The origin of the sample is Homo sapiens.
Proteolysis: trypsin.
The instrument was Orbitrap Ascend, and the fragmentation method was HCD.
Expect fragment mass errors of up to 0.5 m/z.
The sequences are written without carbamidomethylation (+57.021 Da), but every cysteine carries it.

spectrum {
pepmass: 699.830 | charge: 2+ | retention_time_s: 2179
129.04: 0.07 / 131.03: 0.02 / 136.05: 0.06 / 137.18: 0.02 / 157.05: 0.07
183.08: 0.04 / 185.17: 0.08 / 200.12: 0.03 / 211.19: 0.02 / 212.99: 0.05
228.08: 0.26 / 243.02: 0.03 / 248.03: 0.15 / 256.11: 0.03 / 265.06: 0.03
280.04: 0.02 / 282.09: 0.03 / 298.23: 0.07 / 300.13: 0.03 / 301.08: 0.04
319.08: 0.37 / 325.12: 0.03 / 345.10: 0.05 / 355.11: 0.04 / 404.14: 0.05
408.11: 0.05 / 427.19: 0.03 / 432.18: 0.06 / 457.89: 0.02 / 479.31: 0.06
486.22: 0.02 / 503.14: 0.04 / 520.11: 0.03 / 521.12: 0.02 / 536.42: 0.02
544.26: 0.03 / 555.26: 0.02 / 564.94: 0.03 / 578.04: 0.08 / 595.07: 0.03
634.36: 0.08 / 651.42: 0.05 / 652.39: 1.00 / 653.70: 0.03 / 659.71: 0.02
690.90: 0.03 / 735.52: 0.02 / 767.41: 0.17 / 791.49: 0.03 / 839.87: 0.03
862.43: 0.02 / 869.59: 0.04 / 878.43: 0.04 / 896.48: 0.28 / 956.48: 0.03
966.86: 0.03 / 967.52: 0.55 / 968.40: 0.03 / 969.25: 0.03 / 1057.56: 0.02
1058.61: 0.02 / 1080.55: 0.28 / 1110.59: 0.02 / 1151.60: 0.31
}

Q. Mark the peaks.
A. 185.17 [y1 +R[Label:13C(6)15N(4)]], 298.23 [y2 +L], 427.19 [y3 +E], 555.26 [y4 +Q], 652.39 [y5 +P], 767.41 [y6 +D], 896.48 [y7 +E], 967.52 [y8 +A], 1080.55 [y9 +L], 1151.60 [y10 +A], 248.03 [b2 +SC], 319.08 [b3 +A], 432.18 [b4 +L], 634.36 [y5-H2O], 878.43 [y7-H2O], 301.08 [b3-H2O], 404.14 [a4], 690.90 [p-H2O²⁺], 968.40 [y8 isotope]

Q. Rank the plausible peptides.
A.
1. SCALAEDPQELR[Label:13C(6)15N(4)] (prob. 99%)